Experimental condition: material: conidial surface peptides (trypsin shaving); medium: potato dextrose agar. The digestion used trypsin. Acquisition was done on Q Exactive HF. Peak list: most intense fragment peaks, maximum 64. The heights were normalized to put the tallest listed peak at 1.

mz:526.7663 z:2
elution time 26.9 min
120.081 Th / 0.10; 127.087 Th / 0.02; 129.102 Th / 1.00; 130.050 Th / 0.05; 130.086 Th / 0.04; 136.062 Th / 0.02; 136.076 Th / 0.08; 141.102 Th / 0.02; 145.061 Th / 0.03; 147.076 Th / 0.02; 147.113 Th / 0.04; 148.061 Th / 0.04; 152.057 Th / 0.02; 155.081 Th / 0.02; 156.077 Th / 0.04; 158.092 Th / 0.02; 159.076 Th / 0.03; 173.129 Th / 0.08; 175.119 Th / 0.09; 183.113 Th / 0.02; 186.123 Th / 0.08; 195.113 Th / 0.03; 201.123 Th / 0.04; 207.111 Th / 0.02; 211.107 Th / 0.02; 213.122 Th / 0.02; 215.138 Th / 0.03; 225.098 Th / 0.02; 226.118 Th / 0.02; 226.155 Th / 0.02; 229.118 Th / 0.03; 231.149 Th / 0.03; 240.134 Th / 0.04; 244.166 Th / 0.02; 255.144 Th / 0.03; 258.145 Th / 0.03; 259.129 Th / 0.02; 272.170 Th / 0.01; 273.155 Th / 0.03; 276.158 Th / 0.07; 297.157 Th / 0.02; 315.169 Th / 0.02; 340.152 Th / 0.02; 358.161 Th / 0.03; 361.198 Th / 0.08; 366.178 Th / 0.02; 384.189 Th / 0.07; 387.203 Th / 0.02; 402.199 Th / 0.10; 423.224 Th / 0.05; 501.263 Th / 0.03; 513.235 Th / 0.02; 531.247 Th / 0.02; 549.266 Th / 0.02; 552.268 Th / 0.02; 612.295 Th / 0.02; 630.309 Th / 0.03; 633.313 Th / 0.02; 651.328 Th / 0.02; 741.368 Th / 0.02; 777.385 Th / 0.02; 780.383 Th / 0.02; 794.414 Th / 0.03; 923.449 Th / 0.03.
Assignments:
mz,ion
148.061,y1
276.158,y2
423.224,y3
552.268,y4
651.328,y5
780.383,y6
145.061,b2
273.155,b3
402.199,b4
501.263,b5
630.309,b6
777.385,b7
130.050,y1-H2O
258.145,y2-H2O
259.129,y2-NH3
255.144,b3-H2O
384.189,b4-H2O
612.295,b6-H2O
297.157,int GKE-H2O
315.169,int GKE
340.152,int EVE-H2O
358.161,int EVE
120.081,immonium F
Top hit: SGKEVEFKE, confident, 99%
PTMs: none
Elemental formula: C46H73N11O17
Calculated mass: 1051.5186 Da
Precursor mass error: -0.5 ppm
Intensity explained: 27%
Backbone bonds with an ion: 7 of 8
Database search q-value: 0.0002
Precursor neutral mass: 1051.518 Da